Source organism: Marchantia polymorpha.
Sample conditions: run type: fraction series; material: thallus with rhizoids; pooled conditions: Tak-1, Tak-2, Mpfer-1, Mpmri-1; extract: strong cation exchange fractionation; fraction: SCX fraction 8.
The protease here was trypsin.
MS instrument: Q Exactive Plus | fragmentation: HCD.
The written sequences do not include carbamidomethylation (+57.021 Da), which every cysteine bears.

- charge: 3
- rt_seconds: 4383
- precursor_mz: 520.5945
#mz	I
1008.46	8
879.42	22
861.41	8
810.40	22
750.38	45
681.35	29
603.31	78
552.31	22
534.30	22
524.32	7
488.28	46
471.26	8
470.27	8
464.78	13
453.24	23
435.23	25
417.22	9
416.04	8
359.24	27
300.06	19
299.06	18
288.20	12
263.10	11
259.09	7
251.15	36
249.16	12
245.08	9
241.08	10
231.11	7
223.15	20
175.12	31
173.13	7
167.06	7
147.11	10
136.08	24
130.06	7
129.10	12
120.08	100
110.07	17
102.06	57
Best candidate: HITTVEEFDEALR
Confidence in the match: 99%
Mods: none; Theoretical neutral mass: 1558.7627 Da; Backbone bonds with an ion: 10 of 12; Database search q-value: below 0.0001; Neutral mass: 1558.762 Da
Annotation:
mz,ion
120.08,immonium F
603.31,y5
102.06,immonium E
488.28,y4
750.38,y6
251.15,b2
175.12,y1
681.35,b6
359.24,y3
435.23,b4-H2O
453.24,b4
552.31,b5
810.40,b7
879.42,y7
534.30,b5-H2O
223.15,a2
110.07,immonium H
288.20,y2
263.10,internal FD
245.08,internal DE
1008.46,y8
470.27,y4-H2O
861.41,y7-H2O
524.32,a5